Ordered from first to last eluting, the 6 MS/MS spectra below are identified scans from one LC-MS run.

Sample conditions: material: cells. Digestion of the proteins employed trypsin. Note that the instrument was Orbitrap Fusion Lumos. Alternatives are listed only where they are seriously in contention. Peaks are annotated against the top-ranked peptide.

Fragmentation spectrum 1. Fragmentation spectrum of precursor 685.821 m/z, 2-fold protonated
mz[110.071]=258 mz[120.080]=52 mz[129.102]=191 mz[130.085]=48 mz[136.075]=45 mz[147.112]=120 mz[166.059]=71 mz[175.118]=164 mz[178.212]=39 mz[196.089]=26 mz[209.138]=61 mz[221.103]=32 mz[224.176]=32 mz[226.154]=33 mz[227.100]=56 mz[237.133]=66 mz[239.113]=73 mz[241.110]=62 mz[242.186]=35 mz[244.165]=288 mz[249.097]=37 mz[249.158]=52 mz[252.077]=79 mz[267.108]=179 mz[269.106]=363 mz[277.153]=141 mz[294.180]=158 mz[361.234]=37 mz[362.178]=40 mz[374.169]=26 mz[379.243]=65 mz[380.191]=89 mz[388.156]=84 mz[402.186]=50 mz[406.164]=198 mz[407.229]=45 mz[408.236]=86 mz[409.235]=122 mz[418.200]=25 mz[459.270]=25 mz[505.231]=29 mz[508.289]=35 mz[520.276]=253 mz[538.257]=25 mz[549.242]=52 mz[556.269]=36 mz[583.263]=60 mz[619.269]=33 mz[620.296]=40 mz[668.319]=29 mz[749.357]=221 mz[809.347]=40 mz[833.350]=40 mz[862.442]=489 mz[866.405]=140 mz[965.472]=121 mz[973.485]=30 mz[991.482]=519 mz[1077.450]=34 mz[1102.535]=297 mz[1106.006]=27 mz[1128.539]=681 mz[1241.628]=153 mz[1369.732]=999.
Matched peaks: 147.112 [y1]; 294.180 [y2]; 520.276 [y4]; 866.405 [y7]; 965.472 [y8]; 1102.535 [y9]; 620.296 [y10(2+)]; 269.106 [b2]; 406.164 [b3]; 505.231 [b4]; 619.269 [b5]; 1077.450 [b9]; 129.102 [y1-18]; 130.085 [y1-17]; 277.153 [y2-17]; 388.156 [b3-18]; 833.350 [b7-18]; 241.110 [a2]; 374.169 [internal-PEF]; 110.071 [immonium H]; 120.080 [immonium F]
Candidate sequences:
1) MHHVNMTPEFK (firm, 99%)
Bond coverage: 8 of 10; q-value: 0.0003
Another precursor seems to contribute: KLHELTVMQDR, charge 2, m/z 685.37; its peaks: 175.118 [y1]; 242.186 [b2]; 379.243 [b3]; 418.200 [y3]; 508.289 [b4]; 549.242 [y4]; 749.357 [y6]; 862.442 [y7]; 991.482 [y8]; 1128.539 [y9]; 1241.628 [y10]

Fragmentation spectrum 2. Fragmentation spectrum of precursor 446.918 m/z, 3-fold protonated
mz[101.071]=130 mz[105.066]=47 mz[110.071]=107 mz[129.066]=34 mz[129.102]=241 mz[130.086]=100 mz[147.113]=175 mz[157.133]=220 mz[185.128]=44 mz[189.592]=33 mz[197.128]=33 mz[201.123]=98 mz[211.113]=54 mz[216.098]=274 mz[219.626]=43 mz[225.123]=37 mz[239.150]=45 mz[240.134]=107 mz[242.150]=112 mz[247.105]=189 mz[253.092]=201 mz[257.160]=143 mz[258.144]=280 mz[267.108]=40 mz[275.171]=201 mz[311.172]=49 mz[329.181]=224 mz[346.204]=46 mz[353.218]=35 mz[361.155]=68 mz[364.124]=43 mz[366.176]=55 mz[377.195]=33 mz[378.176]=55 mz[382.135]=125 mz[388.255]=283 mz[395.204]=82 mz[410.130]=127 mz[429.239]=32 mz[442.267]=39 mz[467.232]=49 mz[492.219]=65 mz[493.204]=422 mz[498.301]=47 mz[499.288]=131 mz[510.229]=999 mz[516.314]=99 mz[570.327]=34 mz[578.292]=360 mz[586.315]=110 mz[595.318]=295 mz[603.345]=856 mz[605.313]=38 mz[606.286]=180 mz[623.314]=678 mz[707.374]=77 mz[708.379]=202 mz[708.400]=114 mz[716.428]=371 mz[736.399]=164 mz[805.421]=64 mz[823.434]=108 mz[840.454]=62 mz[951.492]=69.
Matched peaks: 147.113 [y1]; 275.171 [y2]; 388.255 [y3]; 516.314 [y4]; 603.345 [y5]; 716.428 [y6]; 258.144 [b2]; 395.204 [b3]; 510.229 [b4]; 623.314 [b5]; 736.399 [b6]; 823.434 [b7]; 951.492 [b8]; 129.102 [y1-18]; 130.086 [y1-17]; 257.160 [y2-18]; 498.301 [y4-18]; 499.288 [y4-17]; 586.315 [y5-17]; 240.134 [b2-18]; 377.195 [b3-18]; 378.176 [b3-17]; 189.592 [b3-17(2+)]; 492.219 [b4-18]; 493.204 [b4-17]; 247.105 [b4-17(2+)]; 606.286 [b5-17]; 805.421 [b7-18]; 595.318 [a5]; 708.400 [a6]; 201.123 [internal-LS]; 216.098 [internal-SQ]; 242.150 [internal-QL]; 253.092 [internal-HD]; 267.108 [internal-EH]; 311.172 [internal-LSQ-18]; 329.181 [internal-LSQ]; 364.124 [internal-EHD-18]; 366.176 [internal-HDI]; 382.135 [internal-EHD]; 442.267 [internal-ILSQ]; 101.071 [immonium Q]; 110.071 [immonium H]
Candidate sequences:
1) KEHDILSQLQK (firm, 99%)
Bond coverage: 9 of 10; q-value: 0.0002

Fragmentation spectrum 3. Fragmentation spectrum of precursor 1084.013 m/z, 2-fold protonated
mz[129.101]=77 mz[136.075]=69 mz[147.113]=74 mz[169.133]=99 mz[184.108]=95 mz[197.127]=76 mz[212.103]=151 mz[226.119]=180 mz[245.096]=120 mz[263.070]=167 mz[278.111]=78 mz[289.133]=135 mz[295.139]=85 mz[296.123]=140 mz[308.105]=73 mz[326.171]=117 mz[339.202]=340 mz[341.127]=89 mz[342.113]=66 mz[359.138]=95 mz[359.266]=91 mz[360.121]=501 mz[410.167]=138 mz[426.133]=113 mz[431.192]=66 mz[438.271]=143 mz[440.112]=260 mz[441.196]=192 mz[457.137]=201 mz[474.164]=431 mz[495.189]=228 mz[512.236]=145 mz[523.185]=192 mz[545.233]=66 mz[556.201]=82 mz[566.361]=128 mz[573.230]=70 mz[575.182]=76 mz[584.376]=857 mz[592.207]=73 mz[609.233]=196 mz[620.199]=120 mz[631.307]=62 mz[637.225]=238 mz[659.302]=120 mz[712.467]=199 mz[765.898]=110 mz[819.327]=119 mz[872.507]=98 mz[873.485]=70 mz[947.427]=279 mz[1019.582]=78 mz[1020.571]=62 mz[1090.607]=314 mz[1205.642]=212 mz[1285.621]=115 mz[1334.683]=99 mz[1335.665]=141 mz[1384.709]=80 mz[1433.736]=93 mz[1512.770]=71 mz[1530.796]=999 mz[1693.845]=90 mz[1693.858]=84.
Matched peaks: 147.113 [y1]; 359.266 [y3]; 584.376 [y5]; 712.467 [y6]; 872.507 [y7]; 1019.582 [y8]; 1090.607 [y9]; 1205.642 [y10]; 1334.683 [y11]; 1433.736 [y12]; 1530.796 [y13]; 765.898 [y13(2+)]; 1693.858 [y14]; 212.103 [b2]; 359.138 [b3]; 474.164 [b4]; 637.225 [b5]; 129.101 [y1-18]; 1512.770 [y13-18]; 295.139 [b3-64]; 341.127 [b3-18]; 342.113 [b3-17]; 410.167 [b4-64]; 457.137 [b4-17]; 573.230 [b5-64]; 620.199 [b5-17]; 184.108 [a2]; 609.233 [a5]; 169.133 [internal-PV-28]; 197.127 [internal-PV]; 226.119 [internal-PQ]; 245.096 [internal-PM(+15.99)]; 263.070 [internal-M(+15.99)D]; 289.133 [internal-C(+57.02)K]; 308.105 [internal-FC(+57.02)]; 326.171 [internal-PVE]; 339.202 [internal-PQL]; 360.121 [internal-PM(+15.99)D]; 426.133 [internal-M(+15.99)DY]; 438.271 [internal-PQLV]; 441.196 [internal-PVED]; 512.236 [internal-PVEDA]; 523.185 [internal-PM(+15.99)DY]; 659.302 [internal-PVEDAF]; 136.075 [immonium Y]
Candidate sequences:
1) NPM(+15.99)DYPVEDAFC(+57.02)KPQLVK (firm, 99%)
Bond coverage: 14 of 17; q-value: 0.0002

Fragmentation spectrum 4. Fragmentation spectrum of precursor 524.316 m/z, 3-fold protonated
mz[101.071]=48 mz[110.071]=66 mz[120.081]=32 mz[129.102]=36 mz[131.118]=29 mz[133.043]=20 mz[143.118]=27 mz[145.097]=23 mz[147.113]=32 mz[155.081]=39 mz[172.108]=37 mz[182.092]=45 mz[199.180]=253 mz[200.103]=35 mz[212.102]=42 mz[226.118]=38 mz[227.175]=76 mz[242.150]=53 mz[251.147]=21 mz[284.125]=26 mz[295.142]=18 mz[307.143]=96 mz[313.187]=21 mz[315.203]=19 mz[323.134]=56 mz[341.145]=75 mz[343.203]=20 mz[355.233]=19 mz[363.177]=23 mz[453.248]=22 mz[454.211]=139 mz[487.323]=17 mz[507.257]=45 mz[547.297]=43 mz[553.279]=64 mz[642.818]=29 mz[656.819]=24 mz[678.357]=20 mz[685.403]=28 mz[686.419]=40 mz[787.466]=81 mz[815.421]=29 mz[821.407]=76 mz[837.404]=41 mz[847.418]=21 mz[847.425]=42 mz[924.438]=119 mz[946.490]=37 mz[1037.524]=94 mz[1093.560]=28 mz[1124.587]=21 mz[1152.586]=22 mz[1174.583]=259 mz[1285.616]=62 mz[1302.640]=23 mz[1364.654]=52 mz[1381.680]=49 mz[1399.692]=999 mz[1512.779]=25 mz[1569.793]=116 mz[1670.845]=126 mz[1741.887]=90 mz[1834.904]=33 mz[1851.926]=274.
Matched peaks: 147.113 [y1]; 487.323 [y5]; 686.419 [y7]; 787.466 [y8]; 685.403 [b6]; 343.203 [b6(2+)]; 129.102 [y1-18]; 101.071 [immonium Q]; 120.081 [immonium F]
Candidate sequences:
1) KLPFQAVTAQLAGVK (good, 90%)
Bond coverage: 5 of 14; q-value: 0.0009
Another precursor seems to contribute: ILQATGLPQHLSHFVFC(+57.02)K, charge 4, m/z 524.78; its peaks: 227.175 [b2]; 307.143 [y2]; 355.233 [b3]; 454.211 [y3]; 553.279 [y4]; 837.404 [y6]; 924.438 [y7]; 1037.524 [y8]; 1174.583 [y9]; 1302.640 [y10]; 1399.692 [y11]; 1512.779 [y12]; 1569.793 [y13]; 1670.845 [y14]; 1741.887 [y15]

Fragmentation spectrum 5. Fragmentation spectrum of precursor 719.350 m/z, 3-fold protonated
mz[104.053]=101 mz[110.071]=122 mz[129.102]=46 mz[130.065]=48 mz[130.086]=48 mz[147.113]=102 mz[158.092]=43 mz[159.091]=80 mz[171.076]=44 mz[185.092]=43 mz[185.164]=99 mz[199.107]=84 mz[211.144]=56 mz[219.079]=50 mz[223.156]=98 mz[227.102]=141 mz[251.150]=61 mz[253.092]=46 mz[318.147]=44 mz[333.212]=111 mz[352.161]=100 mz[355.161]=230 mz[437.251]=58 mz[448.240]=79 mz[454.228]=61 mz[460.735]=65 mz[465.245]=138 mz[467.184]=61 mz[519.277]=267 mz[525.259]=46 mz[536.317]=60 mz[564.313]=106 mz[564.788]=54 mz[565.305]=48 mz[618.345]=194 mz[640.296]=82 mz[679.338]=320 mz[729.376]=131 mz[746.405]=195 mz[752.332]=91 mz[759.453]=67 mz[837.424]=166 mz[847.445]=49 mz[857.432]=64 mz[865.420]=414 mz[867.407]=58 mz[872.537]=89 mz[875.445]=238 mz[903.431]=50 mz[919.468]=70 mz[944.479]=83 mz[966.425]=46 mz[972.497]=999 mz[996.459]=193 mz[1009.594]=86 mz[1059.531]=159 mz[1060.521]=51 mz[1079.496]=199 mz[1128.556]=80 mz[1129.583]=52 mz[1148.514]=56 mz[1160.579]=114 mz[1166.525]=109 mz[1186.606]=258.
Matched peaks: 147.113 [y1]; 333.212 [y3]; 448.240 [y4]; 519.277 [y5]; 618.345 [y6]; 746.405 [y7]; 875.445 [y8]; 972.497 [y9]; 1059.531 [y10]; 1160.579 [y11]; 465.245 [b4]; 564.313 [b5]; 679.338 [b6]; 865.420 [b7]; 996.459 [b8]; 129.102 [y1-18]; 130.086 [y1-17]; 729.376 [y7-17]; 857.432 [y8-18]; 1079.496 [b9-18]; 1166.525 [b10-18]; 185.164 [a2]; 437.251 [a4]; 536.317 [a5]; 837.424 [a7]; 185.092 [internal-SP]; 199.107 [internal-PE-28]; 227.102 [internal-PE]; 253.092 [internal-DH]; 352.161 [internal-VDH]; 355.161 [internal-PEQ]; 454.228 [internal-PEQV]; 640.296 [internal-PEQVAD]; 104.053 [immonium M]; 110.071 [immonium H]; 159.091 [immonium W]
Candidate sequences:
1) IVDHVDWMTSPEQVADSVK (firm, 99%)
Bond coverage: 14 of 18; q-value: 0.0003

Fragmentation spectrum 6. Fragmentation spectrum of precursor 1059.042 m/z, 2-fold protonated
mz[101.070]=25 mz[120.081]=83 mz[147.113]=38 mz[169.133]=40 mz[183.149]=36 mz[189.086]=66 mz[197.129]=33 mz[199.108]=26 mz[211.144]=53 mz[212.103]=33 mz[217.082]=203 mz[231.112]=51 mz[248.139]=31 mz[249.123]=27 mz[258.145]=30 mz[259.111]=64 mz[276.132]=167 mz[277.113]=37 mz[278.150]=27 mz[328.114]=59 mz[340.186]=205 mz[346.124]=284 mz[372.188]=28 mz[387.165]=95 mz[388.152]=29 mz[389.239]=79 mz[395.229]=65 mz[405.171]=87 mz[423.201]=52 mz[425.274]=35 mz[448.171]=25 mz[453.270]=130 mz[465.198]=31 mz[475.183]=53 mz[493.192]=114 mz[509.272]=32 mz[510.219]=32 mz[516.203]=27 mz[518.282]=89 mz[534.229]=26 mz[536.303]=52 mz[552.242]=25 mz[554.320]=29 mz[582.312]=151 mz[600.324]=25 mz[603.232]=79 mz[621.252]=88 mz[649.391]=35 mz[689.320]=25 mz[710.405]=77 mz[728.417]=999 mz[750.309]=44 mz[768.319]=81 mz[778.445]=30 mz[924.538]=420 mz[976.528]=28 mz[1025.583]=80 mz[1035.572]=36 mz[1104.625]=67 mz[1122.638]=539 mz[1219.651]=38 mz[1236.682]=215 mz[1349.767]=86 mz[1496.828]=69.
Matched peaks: 147.113 [y1]; 389.239 [y3]; 518.282 [y4]; 728.417 [y6]; 924.538 [y8]; 1025.583 [y9]; 1122.638 [y10]; 1236.682 [y11]; 1349.767 [y12]; 1496.828 [y13]; 217.082 [b2]; 346.124 [b3]; 493.192 [b4]; 621.252 [b5]; 768.319 [b6]; 258.145 [y2-18]; 710.405 [y6-18]; 1104.625 [y10-18]; 1219.651 [y11-17]; 328.114 [b3-18]; 475.183 [b4-18]; 750.309 [b6-18]; 189.086 [a2]; 465.198 [a4]; 169.133 [internal-PV-28]; 183.149 [internal-PL-28]; 197.129 [internal-PV]; 199.108 [internal-PT]; 211.144 [internal-PL]; 212.103 [internal-NP]; 248.139 [internal-FQ-28]; 276.132 [internal-FQ]; 340.186 [internal-PLE]; 395.229 [internal-PTPV]; 423.201 [internal-FQF]; 453.270 [internal-PLEL]; 536.303 [internal-PVPLE]; 552.242 [internal-EFQF]; 582.312 [internal-PLELE]; 649.391 [internal-PVPLEL]; 101.070 [immonium Q]; 120.081 [immonium F]
Candidate sequences:
1) SEEFQFLNPTPVPLELEK (firm, 99%)
Bond coverage: 13 of 17; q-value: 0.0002